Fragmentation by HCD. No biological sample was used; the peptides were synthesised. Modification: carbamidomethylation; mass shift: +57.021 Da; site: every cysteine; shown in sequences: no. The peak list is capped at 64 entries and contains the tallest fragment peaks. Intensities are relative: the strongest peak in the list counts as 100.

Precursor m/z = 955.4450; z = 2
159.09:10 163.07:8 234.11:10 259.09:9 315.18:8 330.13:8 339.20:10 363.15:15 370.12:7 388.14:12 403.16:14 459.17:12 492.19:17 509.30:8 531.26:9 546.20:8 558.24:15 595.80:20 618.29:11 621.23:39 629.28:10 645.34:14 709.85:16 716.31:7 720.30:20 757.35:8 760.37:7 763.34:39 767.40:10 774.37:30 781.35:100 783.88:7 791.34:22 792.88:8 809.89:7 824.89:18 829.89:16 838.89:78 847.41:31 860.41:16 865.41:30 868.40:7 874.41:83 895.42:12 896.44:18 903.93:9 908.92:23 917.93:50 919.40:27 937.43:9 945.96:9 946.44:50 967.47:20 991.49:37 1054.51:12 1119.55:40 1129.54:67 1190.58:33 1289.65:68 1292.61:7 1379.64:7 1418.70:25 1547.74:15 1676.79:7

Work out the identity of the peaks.
y2+ = 163.07 | y3+ = 234.11 | y4+ = 363.15 | y5+ = 492.19 | y6+ = 621.23 | y7+ = 720.30 | y8+ = 791.34 | y9+ = 919.40 | y11+ = 1129.54 | y12+ = 1292.61 | y13+ = 1379.64 | y15++ = 847.41 | b3+ = 403.16 | b4+ = 531.26 | b5+ = 618.29 | b6+ = 781.35 | b8+ = 991.49 | b9+ = 1119.55 | b10+ = 1190.58 | b10++ = 595.80 | b11+ = 1289.65 | b12+ = 1418.70 | b12++ = 709.85 | b13+ = 1547.74 | b13++ = 774.37 | b14+ = 1676.79 | b14++ = 838.89 | b15++ = 874.41 | b16++ = 917.93 | b6-H2O+ = 763.34 | b14-H2O++ = 829.89 | b15-H2O++ = 865.41 | b16-H2O++ = 908.92 | parent-H2O++ = 946.44 | internal-EE = 259.09 | internal-WK = 315.18 | internal-EEA = 330.13 | internal-PIQ = 339.20 | internal-EEE-H2O = 370.12 | internal-EEE = 388.14 | internal-EEEA = 459.17 | imm. W = 159.09

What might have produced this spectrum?
SEWKSYPIQAVEEEASG, confident

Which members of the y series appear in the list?
y2, y3, y4, y5, y6, y7, y8, y9, y11, y12, y13 and y15.

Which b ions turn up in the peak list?
b3, b4, b5, b6, b8, b9, b10, b11, b12, b13, b14, b15 and b16.